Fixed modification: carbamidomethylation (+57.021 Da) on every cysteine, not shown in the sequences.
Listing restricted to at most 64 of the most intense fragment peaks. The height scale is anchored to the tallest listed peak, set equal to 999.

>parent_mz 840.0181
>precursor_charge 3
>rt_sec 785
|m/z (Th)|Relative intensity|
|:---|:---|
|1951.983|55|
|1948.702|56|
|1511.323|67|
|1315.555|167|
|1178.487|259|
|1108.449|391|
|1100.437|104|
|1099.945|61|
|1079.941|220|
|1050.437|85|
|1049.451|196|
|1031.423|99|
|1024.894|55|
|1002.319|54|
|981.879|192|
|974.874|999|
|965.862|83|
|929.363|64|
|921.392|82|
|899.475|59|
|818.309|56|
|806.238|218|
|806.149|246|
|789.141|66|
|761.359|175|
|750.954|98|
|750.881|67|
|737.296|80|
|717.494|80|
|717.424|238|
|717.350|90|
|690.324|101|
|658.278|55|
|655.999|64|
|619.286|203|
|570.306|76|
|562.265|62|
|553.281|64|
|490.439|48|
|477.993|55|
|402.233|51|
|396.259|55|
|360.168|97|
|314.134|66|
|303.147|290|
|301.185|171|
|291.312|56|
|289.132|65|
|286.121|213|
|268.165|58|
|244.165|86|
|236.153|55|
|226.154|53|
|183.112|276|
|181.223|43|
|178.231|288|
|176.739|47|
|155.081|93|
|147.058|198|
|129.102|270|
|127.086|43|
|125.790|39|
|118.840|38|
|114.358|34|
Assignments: 244.165: y2, 301.185: y3, 402.233: y4, 562.265: y5, 619.286: y6, 690.324: y7, 761.359: y8, 921.392: y9, 1049.451: y10, 1178.487: y11, 1315.555: y12, 658.278: y12 2+, 818.309: y14 2+, 974.874: y17 2+, 1031.423: y18 2+, 1079.941: y19 2+, 1108.449: y20 2+, 303.147: b2, 360.168: b3, 570.306: b5, 129.102: y1-H2O, 226.154: y2-H2O, 965.862: y17-H2O 2+, 1099.945: y20-NH3 2+, 286.121: b2-NH3, 553.281: b5-NH3, 1100.437: b19-H2O 2+, 127.086: GP-CO internal, 155.081: GP internal, 268.165: GPL internal, 314.134: PTD internal
Top candidate: CK(me)GPLPTDCCHEQCAAGCTGPK
Match confidence: 0.90
Next best: -
Mods: methylation on K2; Chemical formula: C99H160N32O35S5; Calculated mass: 2517.0327 Da; Precursor mass error: -0.1 ppm; Bond coverage: 16 of 21; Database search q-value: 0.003; Protein match: Receptor tyrosine-protein kinase erbB-2 (ERBB2, P04626); Organism: Homo sapiens; Order taken from the database: C1-K2, P6-D8, P21-K22

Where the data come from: Biological source: Homo sapiens. Conditions of this sample: material: ErbB2 immunoprecipitate, gel band. Protease used: trypsin. Acquired on Orbitrap Fusion with HCD.